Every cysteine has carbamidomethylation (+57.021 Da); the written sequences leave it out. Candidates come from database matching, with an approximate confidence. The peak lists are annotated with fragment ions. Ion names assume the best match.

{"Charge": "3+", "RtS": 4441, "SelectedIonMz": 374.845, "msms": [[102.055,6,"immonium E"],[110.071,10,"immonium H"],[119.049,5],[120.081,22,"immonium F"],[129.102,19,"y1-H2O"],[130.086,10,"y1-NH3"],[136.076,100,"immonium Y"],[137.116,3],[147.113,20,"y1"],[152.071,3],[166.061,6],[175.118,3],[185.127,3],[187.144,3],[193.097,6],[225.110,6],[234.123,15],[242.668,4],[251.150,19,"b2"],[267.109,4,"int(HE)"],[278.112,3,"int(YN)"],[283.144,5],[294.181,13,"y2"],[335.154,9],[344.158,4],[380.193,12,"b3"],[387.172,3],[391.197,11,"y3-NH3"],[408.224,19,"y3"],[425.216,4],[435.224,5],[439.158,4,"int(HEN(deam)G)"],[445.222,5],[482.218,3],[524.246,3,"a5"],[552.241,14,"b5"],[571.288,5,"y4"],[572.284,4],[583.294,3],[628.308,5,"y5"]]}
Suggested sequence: IHEN(deam)GYNFK
Estimated confidence: confident
Modifications: deamidation on N4 | Chemical formula: C51H71N13O16 | Theoretical neutral mass: 1121.5142 Da | Bond coverage: 7 of 8 | Precursor neutral mass: 1121.513 Da | Residues the ladder does not order: I1-H2

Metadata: Derived from Homo sapiens. Experimental condition: material: prostate tissue (FFPE); method: Super-SILAC spike-in, Q Exactive; extract: whole cell protein extract, FASP, SAX fractionated. Protein cleavage by trypsin. Fragmentation: HCD.